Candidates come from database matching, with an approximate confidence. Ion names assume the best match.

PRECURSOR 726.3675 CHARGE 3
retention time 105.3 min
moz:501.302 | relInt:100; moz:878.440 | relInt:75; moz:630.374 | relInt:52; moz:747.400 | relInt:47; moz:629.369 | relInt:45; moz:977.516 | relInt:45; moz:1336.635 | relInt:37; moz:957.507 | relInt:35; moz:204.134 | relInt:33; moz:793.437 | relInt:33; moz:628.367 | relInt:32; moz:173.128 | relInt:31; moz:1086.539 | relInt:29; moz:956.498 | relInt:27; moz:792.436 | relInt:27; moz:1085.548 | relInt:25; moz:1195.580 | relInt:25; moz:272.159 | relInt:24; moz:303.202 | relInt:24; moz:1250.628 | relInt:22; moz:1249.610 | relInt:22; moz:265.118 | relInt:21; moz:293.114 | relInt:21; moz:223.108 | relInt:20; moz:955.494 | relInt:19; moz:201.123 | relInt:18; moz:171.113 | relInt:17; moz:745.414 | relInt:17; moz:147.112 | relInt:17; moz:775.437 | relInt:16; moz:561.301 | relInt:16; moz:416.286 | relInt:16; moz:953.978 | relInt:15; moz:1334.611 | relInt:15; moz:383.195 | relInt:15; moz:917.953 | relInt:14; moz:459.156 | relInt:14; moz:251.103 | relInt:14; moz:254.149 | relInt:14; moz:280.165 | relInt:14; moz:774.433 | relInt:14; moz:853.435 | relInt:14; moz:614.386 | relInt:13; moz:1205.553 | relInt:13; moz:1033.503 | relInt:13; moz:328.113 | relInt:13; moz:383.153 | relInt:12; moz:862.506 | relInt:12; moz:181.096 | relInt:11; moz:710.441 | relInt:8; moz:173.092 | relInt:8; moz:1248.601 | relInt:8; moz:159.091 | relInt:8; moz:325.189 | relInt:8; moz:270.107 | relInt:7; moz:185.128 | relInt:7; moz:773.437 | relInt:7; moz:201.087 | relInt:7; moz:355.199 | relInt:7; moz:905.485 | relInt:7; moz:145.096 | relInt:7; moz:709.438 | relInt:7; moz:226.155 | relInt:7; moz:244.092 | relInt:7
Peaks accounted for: y(1) at 147.112; W immonium at 159.091; b(2) at 171.113; y(2) at 204.134; int GDA at 244.092; b(3)-H2O at 254.149; b(3) at 272.159; y(3) at 303.202; b(4)-H2O at 325.189; int PTVG at 355.199; y(5) at 501.302; y(6) at 614.386; y(15)++ at 853.435; y(8) at 862.506; y(16)++ at 917.953
Sequence: LGTAEGDAWNK(cam)DTFIPTVGK
How sure: favoured, 65%
Not ruled out: other - outside chance, 35%
Precursor neutral mass: 2176.081 Da

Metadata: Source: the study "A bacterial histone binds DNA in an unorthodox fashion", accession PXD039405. Conditions of this sample: organism: Bdellovibrio bacteriovorus; material: cells; extract: whole cell extract; method: Q Exactive, HCD, 120 min gradient. The peptides come from proteins digested with trypsin. Spectra were acquired by HCD fragmentation.